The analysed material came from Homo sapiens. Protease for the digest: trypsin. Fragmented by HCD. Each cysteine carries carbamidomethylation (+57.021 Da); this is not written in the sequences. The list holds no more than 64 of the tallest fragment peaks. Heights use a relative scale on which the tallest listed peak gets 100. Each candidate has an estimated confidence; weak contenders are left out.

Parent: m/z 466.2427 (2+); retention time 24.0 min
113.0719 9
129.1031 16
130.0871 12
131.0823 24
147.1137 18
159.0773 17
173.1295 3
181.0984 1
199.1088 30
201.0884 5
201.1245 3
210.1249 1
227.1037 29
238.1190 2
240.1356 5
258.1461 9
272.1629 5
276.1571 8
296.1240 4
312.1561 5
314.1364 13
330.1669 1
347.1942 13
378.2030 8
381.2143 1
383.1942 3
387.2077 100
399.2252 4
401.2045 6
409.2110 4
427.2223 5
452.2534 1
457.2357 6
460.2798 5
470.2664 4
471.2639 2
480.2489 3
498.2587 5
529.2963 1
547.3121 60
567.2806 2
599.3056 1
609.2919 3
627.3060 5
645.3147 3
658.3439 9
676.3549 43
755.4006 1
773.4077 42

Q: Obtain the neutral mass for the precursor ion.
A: The expression (m/z − 1.00728) × 2 evaluates to 930.471 Da.

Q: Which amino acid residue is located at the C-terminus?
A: Lysine, written K.

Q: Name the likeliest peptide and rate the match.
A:
#1 GTPESLAEK, near certain, 99%

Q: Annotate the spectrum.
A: 129.1031: y1-H2O+, 130.0871: y1-NH3+, 131.0823: a2+, 147.1137: y1+, 159.0773: b2+, 173.1295: internal SL-CO, 181.0984: internal TP-H2O, 199.1088: internal TP, 201.0884: internal AE, 201.1245: internal SL, 227.1037: internal PE, 238.1190: b3-H2O+, 258.1461: y2-H2O+, 272.1629: internal SLA, 276.1571: y2+, 296.1240: internal PES-H2O, 314.1364: internal PES, 330.1669: y3-NH3+, 347.1942: y3+, 378.2030: y7-H2O++, 387.2077: y7++, 401.2045: internal ESLA, 427.2223: internal PESL, 457.2357: parent-H2O++, 460.2798: y4+, 498.2587: internal PESLA, 529.2963: y5-H2O+, 547.3121: y5+, 567.2806: b6-H2O+, 627.3060: internal PESLAE, 658.3439: y6-H2O+, 676.3549: y6+, 755.4006: y7-H2O+, 773.4077: y7+

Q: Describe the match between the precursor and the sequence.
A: The calculated m/z comes out at 466.2402, for an error of +5.4 ppm.

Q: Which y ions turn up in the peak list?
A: y1, y2, y3, y4, y5, y6 and y7.